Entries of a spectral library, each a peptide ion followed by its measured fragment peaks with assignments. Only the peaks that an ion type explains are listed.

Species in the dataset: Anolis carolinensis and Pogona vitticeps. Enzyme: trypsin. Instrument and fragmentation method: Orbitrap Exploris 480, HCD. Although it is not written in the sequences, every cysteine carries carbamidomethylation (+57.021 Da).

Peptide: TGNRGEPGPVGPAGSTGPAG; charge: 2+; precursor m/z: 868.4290
127.087 21 int. PG-CO
155.082 35 int. PG
169.099 15 int. PA
226.120 26 y3-H2O
244.130 68 y3
301.151 33 y4
587.282 18 b13-NH3 2+
615.285 100 b6
714.337 13 y9
737.863 13 b17-H2O 2+
746.862 20 b17 2+
769.364 25 b8
771.368 49 y10
795.383 12 b18 2+
859.406 36 p-H2O 2+
965.487 67 b10
1022.508 28 b11
1121.564 36 y14
1190.599 21 b13
1247.630 15 b14
1334.663 17 b15
1435.705 20 b16
1492.733 31 b17
P(correct): 0.99